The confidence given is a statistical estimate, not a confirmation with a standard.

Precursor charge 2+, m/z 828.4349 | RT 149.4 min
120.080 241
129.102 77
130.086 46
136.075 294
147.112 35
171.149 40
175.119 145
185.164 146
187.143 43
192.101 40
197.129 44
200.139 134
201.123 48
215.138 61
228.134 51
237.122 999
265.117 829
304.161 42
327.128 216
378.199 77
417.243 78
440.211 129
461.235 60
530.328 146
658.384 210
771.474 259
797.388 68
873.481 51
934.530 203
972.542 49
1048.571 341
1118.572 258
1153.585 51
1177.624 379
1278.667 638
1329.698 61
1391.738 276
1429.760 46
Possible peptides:
* TYITENYLQLLER	99%
Mods: none
Share of listed intensity explained: 74%
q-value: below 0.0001
Source protein: SWI5-dependent HO expression protein 4 (SHE4, P51534)
Protein positions: 286-298
Measured neutral mass: 1654.855 Da
Order taken from the database: T1-Y2
Peak assignments: y1 (175.119), y2 (304.161), y3 (417.243), y4 (530.328), y5 (658.384), y6 (771.474), y7 (934.530), y8 (1048.571), y9 (1177.624), y10 (1278.667), y11 (1391.738), b2 (265.117), b3 (378.199), b4-H2O (461.235), a2 (237.122), internal IT-CO (187.143), internal IT-H2O (197.129), internal IT (215.138), imm(Y) (136.075)

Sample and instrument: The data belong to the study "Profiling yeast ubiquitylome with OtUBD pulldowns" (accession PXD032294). The material is from Saccharomyces cerevisiae. Experimental condition: material: whole cell lysate, affinity pulldown eluate; medium: YPD; time: mid-exponential phase. Proteins were subjected to digestion with trypsin. Source instrument: Q Exactive.